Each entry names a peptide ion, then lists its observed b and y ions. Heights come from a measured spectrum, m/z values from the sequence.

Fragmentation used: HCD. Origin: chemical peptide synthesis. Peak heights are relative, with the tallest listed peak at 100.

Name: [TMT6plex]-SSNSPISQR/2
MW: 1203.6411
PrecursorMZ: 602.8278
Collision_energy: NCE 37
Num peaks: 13
175.119 94 y1
303.178 9 y2
317.202 28 b1
390.210 12 y3
404.234 13 b2
518.277 35 b3
600.346 32 y5
605.309 100 b4
687.378 19 y6
801.421 14 y7
815.446 66 b6
888.453 40 y8
902.478 27 b7

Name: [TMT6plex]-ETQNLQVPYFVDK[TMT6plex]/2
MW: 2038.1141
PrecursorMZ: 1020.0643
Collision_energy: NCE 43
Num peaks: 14
359.213 56 b1
376.276 100 y1
460.260 29 b2
491.303 27 y2
588.319 40 b3
590.371 16 y3
702.362 80 b4
737.440 13 y4
815.446 44 b5
900.503 5 y5
943.505 43 b6
997.556 28 y6
1042.573 6 b7
1096.624 3 y7

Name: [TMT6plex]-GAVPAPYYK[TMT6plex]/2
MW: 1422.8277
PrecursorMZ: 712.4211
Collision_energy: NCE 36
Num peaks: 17
287.192 9 b1
358.229 81 b2
376.276 24 y1
400.231 7 y4 2+
457.297 98 b3
484.276 1 y6 2+
539.339 23 y2
554.350 5 b4
625.387 26 b5
702.402 5 y3
799.455 80 y4
870.492 13 y5
885.503 6 b7
967.545 100 y6
1048.567 5 b8
1066.613 8 y7
1137.651 3 y8

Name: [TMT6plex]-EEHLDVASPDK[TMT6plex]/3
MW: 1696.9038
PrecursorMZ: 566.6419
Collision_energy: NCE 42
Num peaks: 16
294.681 9 y3 2+
313.161 35 b3 2+
359.213 7 b1
369.703 6 b4 2+
376.276 30 y1
427.216 100 b5 2+
476.750 3 b6 2+
488.255 28 b2
491.303 14 y2
512.269 1 b7 2+
588.355 19 y3
625.314 23 b3
675.387 8 y4
738.398 1 b4
746.425 4 y5
853.425 6 b5

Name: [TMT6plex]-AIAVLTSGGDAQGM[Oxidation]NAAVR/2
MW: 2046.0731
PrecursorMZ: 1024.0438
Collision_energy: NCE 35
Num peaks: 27
175.119 21 y1
274.187 3 y2
301.207 68 b1
345.224 4 y3
414.291 62 b2
416.262 6 y4
485.328 100 b3
530.305 10 y5
584.397 77 b4
697.481 41 b5
734.361 2 y7
862.420 1 y8
885.561 5 b7
933.457 8 y9
942.582 3 b8
999.604 3 b9
1105.505 1 y11
1114.631 18 b10
1162.527 3 y12
1249.559 4 y13
1313.726 6 b12
1350.607 5 y14
1370.748 2 b13
1463.691 5 y15
1562.759 3 y16
1633.796 4 y17
1746.880 2 y18

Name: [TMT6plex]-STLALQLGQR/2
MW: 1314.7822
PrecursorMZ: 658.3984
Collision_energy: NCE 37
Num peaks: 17
175.119 49 y1
303.178 4 y2
317.202 25 b1
360.199 11 y3
418.250 27 b2
473.283 12 y4
531.334 39 b3
601.342 14 y5
602.371 100 b4
714.426 18 y6
715.455 64 b5
785.463 30 y7
843.514 67 b6
898.547 22 y8
956.598 17 b7
999.595 29 y9
1013.619 12 b8

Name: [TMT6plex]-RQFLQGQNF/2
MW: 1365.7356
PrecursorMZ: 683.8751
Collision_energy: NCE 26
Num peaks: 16
166.086 4 y1
280.129 25 y2
386.271 9 b1
408.188 4 y3
451.774 23 b5 2+
465.209 5 y4
480.285 11 b6 2+
514.330 6 b2
544.314 54 b7 2+
593.268 5 y5
601.336 100 b8 2+
774.482 23 b4
902.541 21 b5
959.562 12 b6
1087.621 26 b7
1201.664 4 b8

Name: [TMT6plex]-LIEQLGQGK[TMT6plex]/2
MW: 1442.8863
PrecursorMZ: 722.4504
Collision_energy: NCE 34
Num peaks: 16
343.254 100 b1
376.276 19 y1
433.297 44 y2
456.338 53 b2
561.356 13 y3
585.381 44 b3
618.377 64 y4
713.440 61 b4
731.461 31 y5
826.524 22 b5
859.520 17 y6
883.545 7 b6
988.562 22 y7
1011.604 8 b7
1068.625 3 b8
1101.646 19 y8

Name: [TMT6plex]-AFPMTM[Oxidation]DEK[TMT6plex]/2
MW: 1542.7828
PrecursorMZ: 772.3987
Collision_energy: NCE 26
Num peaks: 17
301.207 56 b1
376.276 20 y1
448.276 100 b2
505.318 66 y2
545.328 3 b3
548.764 10 y7 2+
620.345 8 y3
622.299 15 y8 2+
676.369 9 b4
767.381 4 y4
777.417 7 b5
868.428 6 y5
999.469 4 y6
1039.479 24 b7
1096.522 53 y7
1168.522 8 b8
1243.590 19 y8

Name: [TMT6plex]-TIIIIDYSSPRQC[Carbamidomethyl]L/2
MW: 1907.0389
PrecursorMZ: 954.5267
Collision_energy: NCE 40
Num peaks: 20
132.102 3 y1
292.133 5 y2
331.218 100 b1
420.191 5 y3
444.302 94 b2
557.386 82 b3
670.470 48 b4
673.345 22 y5
760.377 5 y6
783.554 9 b5
847.409 8 y7
898.581 29 b6
1010.472 77 y8
1061.644 5 b7
1125.499 20 y9
1148.676 5 b8
1238.583 20 y10
1351.667 20 y11
1464.752 11 y12
1577.836 4 y13

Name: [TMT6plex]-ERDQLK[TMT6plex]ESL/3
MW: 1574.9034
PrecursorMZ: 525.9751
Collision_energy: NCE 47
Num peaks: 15
132.102 37 y1
219.134 32 y2
258.161 28 b2 2+
315.674 96 b3 2+
359.213 43 b1
379.703 28 b4 2+
436.245 12 b5 2+
515.314 22 b2
630.341 100 b3
705.434 32 y4
758.399 16 b4
818.518 12 y5
871.484 34 b5
946.577 4 y6
1061.604 6 y7

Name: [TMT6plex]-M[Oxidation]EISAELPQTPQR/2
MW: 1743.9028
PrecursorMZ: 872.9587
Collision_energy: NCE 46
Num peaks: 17
175.119 100 y1
303.178 6 y2
377.206 9 b1
400.230 78 y3
506.248 12 b2
619.332 4 b3
629.337 4 y5
706.364 6 b4
726.389 49 y6
777.401 7 b5
839.473 45 y7
906.444 12 b6
968.516 7 y8
1039.553 13 y9
1126.585 16 y10
1239.669 9 y11
1368.712 7 y12